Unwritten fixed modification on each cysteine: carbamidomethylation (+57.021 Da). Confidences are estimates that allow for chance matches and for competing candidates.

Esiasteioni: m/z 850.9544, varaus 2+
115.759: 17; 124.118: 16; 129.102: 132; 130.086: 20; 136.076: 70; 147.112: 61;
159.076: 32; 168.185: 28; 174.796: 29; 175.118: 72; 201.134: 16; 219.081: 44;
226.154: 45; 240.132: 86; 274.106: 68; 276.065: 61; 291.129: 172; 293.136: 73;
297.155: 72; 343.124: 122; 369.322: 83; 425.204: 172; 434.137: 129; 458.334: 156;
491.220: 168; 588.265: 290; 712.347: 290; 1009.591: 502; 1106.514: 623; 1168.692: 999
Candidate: SADCVAQGQVQVVVLK, 90%
Monoisotopic mass: 1699.8927 Da; Precursor mass error: +0.9 ppm; Bonds covered: 6 of 15; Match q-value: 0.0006; Protein's organism: Chlamydomonas reinhardtii; Residues whose order the peaks leave open: S1-A2, A6-V12, V13-L15
Fragment ions:
* 147.112 = y1
* 458.334 = y4
* 1168.692 = y11
* 159.076 = b2
* 274.106 = b3
* 434.137 = b4
* 129.102 = y1-H2O
* 130.086 = y1-NH3

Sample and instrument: The specimen is from Chlamydomonas reinhardtii. The sample: material: cells, membrane-enriched pellet; treatment: control (UV-B blocked); time: 16 h; medium: High Salt Medium. For digestion, trypsin was used. The spectra were recorded on Q Exactive HF.